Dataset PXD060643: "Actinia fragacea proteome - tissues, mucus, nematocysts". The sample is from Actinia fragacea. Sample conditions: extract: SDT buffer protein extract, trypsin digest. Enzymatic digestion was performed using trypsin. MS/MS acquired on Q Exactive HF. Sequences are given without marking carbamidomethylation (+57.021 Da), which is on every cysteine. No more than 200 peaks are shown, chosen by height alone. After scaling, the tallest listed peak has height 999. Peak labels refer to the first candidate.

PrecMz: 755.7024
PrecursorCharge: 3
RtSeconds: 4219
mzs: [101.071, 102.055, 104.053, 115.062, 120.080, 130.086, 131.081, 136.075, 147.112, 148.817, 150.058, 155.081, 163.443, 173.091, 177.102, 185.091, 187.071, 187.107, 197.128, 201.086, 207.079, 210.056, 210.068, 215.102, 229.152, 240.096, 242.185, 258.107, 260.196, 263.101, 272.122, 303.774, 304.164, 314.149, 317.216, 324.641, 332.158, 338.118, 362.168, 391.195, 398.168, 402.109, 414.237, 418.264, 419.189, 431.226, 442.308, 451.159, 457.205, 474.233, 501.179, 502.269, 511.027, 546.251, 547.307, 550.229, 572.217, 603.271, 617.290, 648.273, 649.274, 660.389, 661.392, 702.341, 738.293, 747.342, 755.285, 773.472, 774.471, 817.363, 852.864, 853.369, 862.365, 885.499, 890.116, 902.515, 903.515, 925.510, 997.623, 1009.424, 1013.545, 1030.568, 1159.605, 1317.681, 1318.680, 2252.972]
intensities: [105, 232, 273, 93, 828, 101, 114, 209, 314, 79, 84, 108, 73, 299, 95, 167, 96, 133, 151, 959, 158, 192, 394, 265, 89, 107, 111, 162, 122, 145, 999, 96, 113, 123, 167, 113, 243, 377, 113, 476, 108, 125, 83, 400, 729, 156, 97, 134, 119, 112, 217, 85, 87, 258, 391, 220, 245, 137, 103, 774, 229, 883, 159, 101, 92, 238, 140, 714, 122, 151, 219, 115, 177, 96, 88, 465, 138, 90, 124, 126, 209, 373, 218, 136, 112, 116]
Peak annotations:
147.112: y1 +K
260.196: y2 +I
317.216: y3 +G
418.264: y4 +T
547.307: y5 +E
660.389: y6 +L
773.472: y7 +I
902.515: y8 +E
1030.568: y9 +Q
1159.605: y10 +E
1317.681: y12 +GT
201.086: b2 +AE
272.122: b3 +A
603.271: b6 +PSF
702.341: b7 +V
817.363: b8 +D
130.086: y1-NH3
242.185: y2-H2O
1013.545: y9-NH3
173.091: a2
185.091: internal PS
187.107: internal VD-CO
215.102: internal VD
240.096: internal EQ-H2O
258.107: internal EQ
314.149: internal PSF-H2O
332.158: internal PSF
362.168: internal FVD
431.226: internal PSFV
546.251: internal PSFVD
101.071: imm(Q)
102.055: imm(E)
104.053: imm(M)
120.080: imm(F)
661.392: y6 iso1
774.471: y7 iso1
903.515: y8 iso1
1318.680: y12 iso1
Plausible peptides:
- AEAPSFVDMGTEQEILETGIK	99%
Modified residues: none; Chemical formula: C98H157N23O36S; Calculated mass: 2264.0882 Da; Specificity: one end was not made by the enzyme; Order not shown by the fragments: A1-E2, P4-F6, G10-T11